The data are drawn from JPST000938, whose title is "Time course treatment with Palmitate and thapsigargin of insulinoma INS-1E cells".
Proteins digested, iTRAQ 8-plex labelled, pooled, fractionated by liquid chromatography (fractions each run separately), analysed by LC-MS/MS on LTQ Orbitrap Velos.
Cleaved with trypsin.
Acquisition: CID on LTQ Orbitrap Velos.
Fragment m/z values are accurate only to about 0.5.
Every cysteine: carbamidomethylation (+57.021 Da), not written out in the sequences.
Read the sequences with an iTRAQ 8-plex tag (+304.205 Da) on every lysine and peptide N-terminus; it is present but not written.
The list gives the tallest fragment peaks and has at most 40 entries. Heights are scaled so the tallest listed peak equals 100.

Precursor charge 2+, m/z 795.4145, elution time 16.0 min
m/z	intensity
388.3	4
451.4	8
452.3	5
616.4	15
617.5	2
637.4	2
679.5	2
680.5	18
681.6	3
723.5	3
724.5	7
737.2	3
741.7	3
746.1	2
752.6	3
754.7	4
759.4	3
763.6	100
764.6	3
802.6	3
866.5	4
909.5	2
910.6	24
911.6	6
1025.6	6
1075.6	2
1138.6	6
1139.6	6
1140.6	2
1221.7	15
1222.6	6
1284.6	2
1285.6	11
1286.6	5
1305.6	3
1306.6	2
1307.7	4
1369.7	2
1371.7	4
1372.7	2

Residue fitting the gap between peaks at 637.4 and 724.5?
The residue matching the gap of 87.1 is serine (S), residue mass 87.0.

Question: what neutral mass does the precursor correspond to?
It is 1588.814 Da, since (m/z − 1.00728) × 2 gives that value.

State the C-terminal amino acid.
K = lysine.

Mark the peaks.
y1 at 451.4; b1 at 452.3; y3 at 637.4; b3 at 680.5; b3+i at 681.6; y4 at 724.5; b5 at 866.5; y6 at 910.6; y6+i at 911.6; y7 at 1025.6; y8 at 1138.6; b8 at 1139.6; b8+i at 1140.6

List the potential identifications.
M(ox)IDGESGEK
Probability correct: 99%

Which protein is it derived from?
Voltage-dependent calcium channel subunit alpha-2/delta-1 (Cacna2d1, P54290, Rattus norvegicus), residues 558 to 566.

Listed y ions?
y1, y3, y4, y6, y7 and y8.

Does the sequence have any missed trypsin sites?
Zero.